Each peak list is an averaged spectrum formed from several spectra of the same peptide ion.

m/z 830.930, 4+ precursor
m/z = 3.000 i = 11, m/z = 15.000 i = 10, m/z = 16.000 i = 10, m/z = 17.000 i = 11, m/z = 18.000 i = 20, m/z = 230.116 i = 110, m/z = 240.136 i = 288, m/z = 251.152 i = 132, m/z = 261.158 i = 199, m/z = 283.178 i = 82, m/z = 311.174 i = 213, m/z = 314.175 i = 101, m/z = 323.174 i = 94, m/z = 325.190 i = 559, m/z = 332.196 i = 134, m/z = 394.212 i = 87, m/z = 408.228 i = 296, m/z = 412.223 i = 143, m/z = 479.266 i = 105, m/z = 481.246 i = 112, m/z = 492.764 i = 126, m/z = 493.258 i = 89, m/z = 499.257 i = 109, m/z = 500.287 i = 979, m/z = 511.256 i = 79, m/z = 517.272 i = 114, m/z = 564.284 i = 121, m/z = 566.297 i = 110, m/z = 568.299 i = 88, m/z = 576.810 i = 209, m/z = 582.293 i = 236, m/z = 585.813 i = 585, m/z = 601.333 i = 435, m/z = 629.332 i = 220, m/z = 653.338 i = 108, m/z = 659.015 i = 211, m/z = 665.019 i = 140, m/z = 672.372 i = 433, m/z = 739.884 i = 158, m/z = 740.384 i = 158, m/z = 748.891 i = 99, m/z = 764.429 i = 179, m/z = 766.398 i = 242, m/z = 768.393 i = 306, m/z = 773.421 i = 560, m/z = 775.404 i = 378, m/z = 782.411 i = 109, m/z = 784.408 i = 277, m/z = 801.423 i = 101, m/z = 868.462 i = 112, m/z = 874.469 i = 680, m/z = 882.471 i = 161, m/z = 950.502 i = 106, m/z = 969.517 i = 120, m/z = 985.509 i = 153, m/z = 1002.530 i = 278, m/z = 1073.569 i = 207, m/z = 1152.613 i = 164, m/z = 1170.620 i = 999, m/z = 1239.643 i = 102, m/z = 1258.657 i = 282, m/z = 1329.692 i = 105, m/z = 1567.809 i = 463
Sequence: APAATSTPAPKETATTAPVQTASPAQTTATPAAGGK
Certainty: confident
Could also be: none close
Mods: none | Theoretical neutral mass: 3319.6896 Da | Bonds covered: 19 of 35 | Residues whose order the peaks leave open: A1-A3, T7-A9, P10-T16, P18-V19, Q20-A22, P31-A32, G34-K36
Assignments:
m/z = 3.000 i = 11 ann = unassigned, m/z = 15.000 i = 10 ann = unassigned, m/z = 16.000 i = 10 ann = unassigned, m/z = 17.000 i = 11 ann = unassigned, m/z = 18.000 i = 20 ann = unassigned, m/z = 230.116 i = 110 ann = internal QT, m/z = 240.136 i = 288 ann = b3, m/z = 251.152 i = 132 ann = unassigned, m/z = 261.158 i = 199 ann = y3, m/z = 283.178 i = 82 ann = a4, m/z = 311.174 i = 213 ann = b4, m/z = 314.175 i = 101 ann = unassigned, m/z = 323.174 i = 94 ann = unassigned, m/z = 325.190 i = 559 ann = internal PVQ, m/z = 332.196 i = 134 ann = y4, m/z = 394.212 i = 87 ann = b5-H2O, m/z = 408.228 i = 296 ann = unassigned, m/z = 412.223 i = 143 ann = b5, m/z = 479.266 i = 105 ann = unassigned, m/z = 481.246 i = 112 ann = b6-H2O, m/z = 492.764 i = 126 ann = y11-H2O 2+, m/z = 493.258 i = 89 ann = y11-NH3 2+, m/z = 499.257 i = 109 ann = b6, m/z = 500.287 i = 979 ann = y6, m/z = 511.256 i = 79 ann = unassigned, m/z = 517.272 i = 114 ann = unassigned, m/z = 564.284 i = 121 ann = unassigned, m/z = 566.297 i = 110 ann = unassigned, m/z = 568.299 i = 88 ann = unassigned, m/z = 576.810 i = 209 ann = y13-H2O 2+, m/z = 582.293 i = 236 ann = b7-H2O, m/z = 585.813 i = 585 ann = y13 2+, m/z = 601.333 i = 435 ann = y7, m/z = 629.332 i = 220 ann = y14 2+, m/z = 653.338 i = 108 ann = unassigned, m/z = 659.015 i = 211 ann = unassigned, m/z = 665.019 i = 140 ann = unassigned, m/z = 672.372 i = 433 ann = y8, m/z = 739.884 i = 158 ann = b16-H2O 2+, m/z = 740.384 i = 158 ann = b16-H2O 2+ isotope, m/z = 748.891 i = 99 ann = b16 2+, m/z = 764.429 i = 179 ann = unassigned, m/z = 766.398 i = 242 ann = unassigned, m/z = 768.393 i = 306 ann = b9, m/z = 773.421 i = 560 ann = y9, m/z = 775.404 i = 378 ann = b17-H2O 2+, m/z = 782.411 i = 109 ann = unassigned, m/z = 784.408 i = 277 ann = b17 2+, m/z = 801.423 i = 101 ann = unassigned, m/z = 868.462 i = 112 ann = y19-H2O 2+, m/z = 874.469 i = 680 ann = y10, m/z = 882.471 i = 161 ann = b19 2+, m/z = 950.502 i = 106 ann = unassigned, m/z = 969.517 i = 120 ann = unassigned, m/z = 985.509 i = 153 ann = y11-NH3, m/z = 1002.530 i = 278 ann = y11, m/z = 1073.569 i = 207 ann = y12, m/z = 1152.613 i = 164 ann = y13-H2O, m/z = 1170.620 i = 999 ann = y13, m/z = 1239.643 i = 102 ann = y14-H2O, m/z = 1258.657 i = 282 ann = unassigned, m/z = 1329.692 i = 105 ann = unassigned, m/z = 1567.809 i = 463 ann = b17

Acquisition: Sample origin: Escherichia coli. The spectra were recorded with HCD fragmentation.